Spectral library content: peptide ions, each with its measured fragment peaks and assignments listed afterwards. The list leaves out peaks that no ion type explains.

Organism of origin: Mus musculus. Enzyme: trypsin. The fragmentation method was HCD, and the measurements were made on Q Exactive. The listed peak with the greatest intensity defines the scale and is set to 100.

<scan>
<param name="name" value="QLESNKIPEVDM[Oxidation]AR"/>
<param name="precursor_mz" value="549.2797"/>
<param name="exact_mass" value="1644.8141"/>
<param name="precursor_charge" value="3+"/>
<productMz>175.1190 199.1076 214.1549 224.1393 225.1225 227.1020 242.1501 243.1455 329.1928 354.1656 393.1936 417.1937 443.2628 444.2178 508.2175 543.2883 607.2877 672.3289 682.3539 736.3269 769.3829 796.4183 833.3817</productMz>
<abundance>19 14 20 9 11 18 7 8 8 9 10 14 7 8 14 18 24 11 20 15 78 13 100</abundance>
<assignment>"y1" "internal PE-CO" "a2" "b2-H2O" "b2-NH3" "internal PE" "b2" "internal NK" "y3-CH4SO" "b3-NH3" "y3" "y7++" "internal SNKI" "y4-CH4SO" "y4" "y5-CH4SO" "y5" "y6-CH4SO" "b6-H2O" "y6" "y7-CH4SO" "b7-NH3" "y7"</assignment>
</scan>
Reliability: very high, 99%

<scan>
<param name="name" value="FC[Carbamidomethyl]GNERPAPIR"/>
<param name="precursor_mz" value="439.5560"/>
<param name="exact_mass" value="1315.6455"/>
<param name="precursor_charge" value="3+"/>
<productMz>133.0433 158.0923 175.1190 308.1074 355.2276 385.2558 505.2793 553.3436 576.7838 585.2958</productMz>
<abundance>21 9 87 9 11 12 97 55 11 100</abundance>
<assignment>"C(cam) immonium" "y1-NH3" "y1" "b2" "y6++" "y3" "y9++" "y5" "y10-NH3++" "y10++"</assignment>
</scan>
Reliability: high, 95%